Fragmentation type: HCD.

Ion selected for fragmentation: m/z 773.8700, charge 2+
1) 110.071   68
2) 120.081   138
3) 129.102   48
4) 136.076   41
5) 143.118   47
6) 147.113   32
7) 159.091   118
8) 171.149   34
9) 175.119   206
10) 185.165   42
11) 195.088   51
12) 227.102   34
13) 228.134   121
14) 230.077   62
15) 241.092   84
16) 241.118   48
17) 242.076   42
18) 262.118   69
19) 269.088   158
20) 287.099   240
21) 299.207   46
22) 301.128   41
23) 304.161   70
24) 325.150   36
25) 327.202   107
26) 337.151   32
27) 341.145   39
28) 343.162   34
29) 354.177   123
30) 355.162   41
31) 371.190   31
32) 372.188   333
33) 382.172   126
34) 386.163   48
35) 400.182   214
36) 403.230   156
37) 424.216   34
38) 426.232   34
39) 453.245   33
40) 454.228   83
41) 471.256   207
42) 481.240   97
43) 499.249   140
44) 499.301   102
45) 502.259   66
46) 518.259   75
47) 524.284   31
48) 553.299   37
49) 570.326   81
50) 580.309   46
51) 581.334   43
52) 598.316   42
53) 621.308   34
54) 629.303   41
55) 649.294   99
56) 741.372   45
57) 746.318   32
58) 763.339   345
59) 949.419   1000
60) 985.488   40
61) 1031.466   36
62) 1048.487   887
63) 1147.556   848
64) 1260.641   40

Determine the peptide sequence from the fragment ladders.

Precursor m/z 773.8700 at 2+ works out to 1545.725 Da neutral mass.

y series, reading in from the C-terminus, initial value water plus a proton (19.018):
y1 175.119: +156.101 = R
y2 304.161: +129.042 = E
y3 403.230: +99.069 = V
y4 518.259: +115.029 = D
y5 649.294: +131.035 = M
y6 763.339: +114.045 = N
y7 949.419: +186.080 = W
y8 1048.487: +99.068 = V
y9 1147.556: +99.069 = V
y10 1260.641: +113.085 = L/I
Beyond the last y ion, up to the whole peptide (MH+): 286.09 = an unread stretch

We read the b series from the N-terminus, starting from a proton (1.007):
b 230.077: +229.070 = tentatively D + N, order unknown
b 287.099: +57.022 = G
b 400.182: +113.083 = L/I
b 499.249: +99.067 = V
b 598.316: +99.067 = V

The steps fix (229.070 Da)GLVVWNMDVER, where a mass stands for residues that they leave open. L is written for L/I.

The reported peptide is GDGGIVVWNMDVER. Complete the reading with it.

229.070: GDG, 229.070 by calculation
The whole peptide comes to 1545.725 Da, against 1545.725 measured.

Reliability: 0.99
Annotation: y1 (175.119) | y2 (304.161) | y3 (403.230) | y4 (518.259) | y5 (649.294) | y6 (763.339) | y7 (949.419) | y8 (1048.487) | y9 (1147.556) | y10 (1260.641) | b3 (230.077) | b4 (287.099) | b5 (400.182) | b6 (499.249) | b7 (598.316) | y6-NH3 (746.318) | y8-NH3 (1031.466) | b4-H2O (269.088) | b5-H2O (382.172) | b6-H2O (481.240) | b7-H2O (580.309) | a5 (372.188) | a6 (471.256) | a7 (570.326) | internal GGI (228.134) | internal WN (301.128) | internal GGIV (327.202) | internal DGGI (343.162) | imm(W) (159.091)